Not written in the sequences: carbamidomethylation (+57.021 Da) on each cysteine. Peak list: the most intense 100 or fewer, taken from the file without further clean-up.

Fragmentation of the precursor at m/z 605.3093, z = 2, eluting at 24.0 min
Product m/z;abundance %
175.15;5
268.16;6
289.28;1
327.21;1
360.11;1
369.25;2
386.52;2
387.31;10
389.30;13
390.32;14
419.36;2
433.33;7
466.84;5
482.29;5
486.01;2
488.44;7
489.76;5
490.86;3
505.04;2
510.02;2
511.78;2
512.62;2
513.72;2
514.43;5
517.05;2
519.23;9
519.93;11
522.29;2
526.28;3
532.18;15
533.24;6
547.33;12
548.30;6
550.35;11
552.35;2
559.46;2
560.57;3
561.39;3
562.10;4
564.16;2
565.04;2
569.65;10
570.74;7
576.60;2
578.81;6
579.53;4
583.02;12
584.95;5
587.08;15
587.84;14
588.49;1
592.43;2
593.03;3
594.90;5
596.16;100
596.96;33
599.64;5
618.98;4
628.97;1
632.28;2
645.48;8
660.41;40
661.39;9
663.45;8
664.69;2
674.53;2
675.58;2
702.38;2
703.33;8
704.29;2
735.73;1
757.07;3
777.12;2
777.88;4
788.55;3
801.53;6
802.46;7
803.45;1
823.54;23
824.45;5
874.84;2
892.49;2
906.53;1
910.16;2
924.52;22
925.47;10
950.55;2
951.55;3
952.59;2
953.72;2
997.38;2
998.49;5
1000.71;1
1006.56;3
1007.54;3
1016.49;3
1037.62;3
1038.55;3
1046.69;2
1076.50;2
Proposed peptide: ATLTYINNDGK
P(correct): 0.99
Alternatives: none close
Elemental formula: C52H84N14O19 | Theoretical neutral mass: 1208.6037 Da | Error: +0.3 ppm | Bond coverage: 7 of 10 | Precursor neutral mass: 1208.604 Da
Peaks accounted for: 268.16 -> b3-H2O | 369.25 -> b4-H2O | 387.31 -> b4 | 433.33 -> y4 | 519.23 -> y9^2+ | 547.33 -> y5 | 548.30 -> y5 iso1 | 550.35 -> b5 | 596.16 -> p-H2O^2+ | 645.48 -> b6-H2O | 660.41 -> y6 | 661.39 -> y6 iso1 | 663.45 -> b6 | 823.54 -> y7 | 824.45 -> y7 iso1 | 924.52 -> y8 | 925.47 -> y8 iso1 | 1006.56 -> b9 | 1037.62 -> y9

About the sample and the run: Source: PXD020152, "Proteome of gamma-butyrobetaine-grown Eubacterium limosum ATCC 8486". Organism of origin: Eubacterium limosum. Conditions of this sample: strain: ATCC 8486; genome: CP019962.1; material: cells; treatment: gamma-butyrobetaine as growth substrate; dose: 50 mM; medium: defined anaerobic low salt medium. The proteins underwent trypsin digestion. MS used: Orbitrap Fusion. The fragment scans are low resolution (about ±0.5 m/z).